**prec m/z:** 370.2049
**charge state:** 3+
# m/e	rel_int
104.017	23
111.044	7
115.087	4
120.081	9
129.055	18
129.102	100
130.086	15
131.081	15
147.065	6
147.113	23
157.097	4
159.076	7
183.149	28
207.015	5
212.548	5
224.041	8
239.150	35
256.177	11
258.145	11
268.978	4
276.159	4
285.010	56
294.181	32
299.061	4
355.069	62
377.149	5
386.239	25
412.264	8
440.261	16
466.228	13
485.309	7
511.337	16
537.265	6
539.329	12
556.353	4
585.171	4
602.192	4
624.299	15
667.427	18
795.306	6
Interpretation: KSAVVSAGDFK
ID confidence: 99%
Monoisotopic mass: 1107.5924 Da | Precursor mass error: +0.4 ppm | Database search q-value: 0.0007 | Protein match: Large ribosomal subunit protein bL35 (rpmI, P55874) | Taxon: Bacillus subtilis
What each peak is: y1 +K 147.113, y2 +F 294.181, y4 +GD 466.228, y5 +A 537.265, y6 +S 624.299, b4 386.239, b5 +V 485.309, y1-H2O 129.102, y1-NH3 130.086, int SAV 258.145, imm(F) 120.081

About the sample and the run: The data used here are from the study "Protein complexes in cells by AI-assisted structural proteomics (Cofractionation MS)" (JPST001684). The sample under study is from Bacillus subtilis subsp. subtilis str. 168. The protease used was trypsin. Instrument of acquisition: Q Exactive.